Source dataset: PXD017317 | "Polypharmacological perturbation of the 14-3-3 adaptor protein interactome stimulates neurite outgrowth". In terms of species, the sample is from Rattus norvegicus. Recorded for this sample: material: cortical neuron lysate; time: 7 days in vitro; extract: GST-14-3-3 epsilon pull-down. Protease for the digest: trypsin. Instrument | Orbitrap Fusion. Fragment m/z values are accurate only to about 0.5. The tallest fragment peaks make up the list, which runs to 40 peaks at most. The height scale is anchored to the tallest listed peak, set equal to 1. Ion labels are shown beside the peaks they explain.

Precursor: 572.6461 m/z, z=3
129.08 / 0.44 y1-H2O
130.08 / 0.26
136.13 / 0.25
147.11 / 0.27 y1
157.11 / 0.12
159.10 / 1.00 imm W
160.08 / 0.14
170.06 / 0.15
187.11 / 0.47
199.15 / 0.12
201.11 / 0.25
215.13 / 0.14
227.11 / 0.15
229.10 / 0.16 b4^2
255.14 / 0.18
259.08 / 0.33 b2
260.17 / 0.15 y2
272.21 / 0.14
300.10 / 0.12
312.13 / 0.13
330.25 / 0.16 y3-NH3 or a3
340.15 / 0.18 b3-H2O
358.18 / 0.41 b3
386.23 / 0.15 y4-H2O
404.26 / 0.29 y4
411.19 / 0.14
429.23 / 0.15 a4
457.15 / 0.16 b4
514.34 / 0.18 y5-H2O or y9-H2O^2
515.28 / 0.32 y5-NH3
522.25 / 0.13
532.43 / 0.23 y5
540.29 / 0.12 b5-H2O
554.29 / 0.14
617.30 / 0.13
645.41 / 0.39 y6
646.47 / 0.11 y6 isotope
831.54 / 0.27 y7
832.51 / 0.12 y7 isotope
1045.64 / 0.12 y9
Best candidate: EEVVTIDVWLQGSLK (prob. 0.99)
Mods: none | Calculated monoisotopic mass: 1714.9142 Da | Precursor mass error: +1.3 ppm | Share of listed intensity explained: 64% | Backbone bonds with an ion: 10 of 14 | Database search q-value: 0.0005 | Precursor neutral mass: 1714.916 Da